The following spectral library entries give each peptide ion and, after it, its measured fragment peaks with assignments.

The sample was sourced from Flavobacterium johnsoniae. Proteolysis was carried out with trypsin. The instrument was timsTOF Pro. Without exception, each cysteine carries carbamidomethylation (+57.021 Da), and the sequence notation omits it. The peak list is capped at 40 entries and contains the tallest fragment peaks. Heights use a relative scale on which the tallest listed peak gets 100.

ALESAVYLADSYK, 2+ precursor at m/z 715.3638
1) 270.103 (4.2%)
2) 288.120 (4.0%) <internal ESA>
3) 312.155 (5.8%)
4) 314.167 (10.9%) <b3>
5) 325.190 (9.6%)
6) 340.180 (13.8%)
7) 341.145 (6.8%)
8) 383.195 (12.6%) <b4-H2O>
9) 397.202 (9.0%) <y3>
10) 401.201 (5.8%) <b4>
11) 438.164 (4.2%)
12) 444.244 (12.8%) <a5>
13) 454.230 (13.8%) <b5-H2O>
14) 458.221 (5.8%)
15) 464.221 (5.7%)
16) 472.235 (10.0%) <b5>
17) 512.233 (14.6%) <y4>
18) 513.218 (6.5%)
19) 532.245 (6.7%)
20) 534.290 (7.0%)
21) 543.316 (7.0%) <a6>
22) 550.249 (7.2%)
23) 571.306 (8.1%) <b6>
24) 583.272 (47.5%) <y5>
25) 617.295 (4.6%)
26) 678.348 (4.8%) <y6-H2O>
27) 696.337 (5.1%)
28) 696.355 (33.8%) <y6>
29) 707.356 (5.8%)
30) 720.356 (5.7%)
31) 749.391 (4.3%)
32) 841.397 (4.2%) <y7-H2O>
33) 859.421 (100.0%) <y7>
34) 958.491 (49.2%) <y8>
35) 1029.524 (19.2%) <y9>
36) 1098.553 (3.9%) <y10-H2O>
37) 1116.554 (26.7%) <y10>
38) 1117.575 (14.0%)
39) 1227.583 (8.2%) <y11-H2O>
40) 1245.603 (27.6%) <y11>
Match confidence: very high